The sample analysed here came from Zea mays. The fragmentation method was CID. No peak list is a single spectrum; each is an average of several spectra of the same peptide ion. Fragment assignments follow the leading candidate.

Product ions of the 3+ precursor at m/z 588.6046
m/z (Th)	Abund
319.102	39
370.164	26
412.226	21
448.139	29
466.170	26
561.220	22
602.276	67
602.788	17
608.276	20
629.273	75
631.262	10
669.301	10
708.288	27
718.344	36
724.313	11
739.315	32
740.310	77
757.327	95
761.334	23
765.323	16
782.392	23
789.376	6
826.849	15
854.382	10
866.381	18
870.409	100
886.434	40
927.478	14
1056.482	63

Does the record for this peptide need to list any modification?
Yes; carbamidomethylation on C3 and carbamidomethylation on C10.

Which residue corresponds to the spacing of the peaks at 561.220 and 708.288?
Gap: 147.068 | Match: phenylalanine (F) | Residue mass: 147.068

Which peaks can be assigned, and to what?
| m/z | ion |
|---|---|
| 412.23 | y3 +HQK |
| 629.27 | y5 +C[Carbamidomethyl]G |
| 757.33 | y6 +Q |
| 870.41 | y7 +I |
| 1056.48 | y8 +W |
| 602.28 | y9++ +F |
| 761.33 | y12++ +C[Carbamidomethyl]SA |
| 561.22 | b5 |
| 708.29 | b6 +F |
| 740.31 | y6-NH3 |
| 319.10 | C[Carbamidomethyl]SA internal |
| 448.14 | EC[Carbamidomethyl]SA internal |
| 466.17 | C[Carbamidomethyl]SAF internal |
| 602.79 | y9++ M+1 |

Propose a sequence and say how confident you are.
#1 LEC[Carbamidomethyl]SAFWIQC[Carbamidomethyl]GHQK - 0.99

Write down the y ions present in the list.
y3, y5, y6, y7, y8, y9 and y12.

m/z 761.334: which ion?
m/z 761.334: y12++, the last 12 residues (CSAFWIQCGHQK), charge 2+.

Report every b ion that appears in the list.
b5 and b6.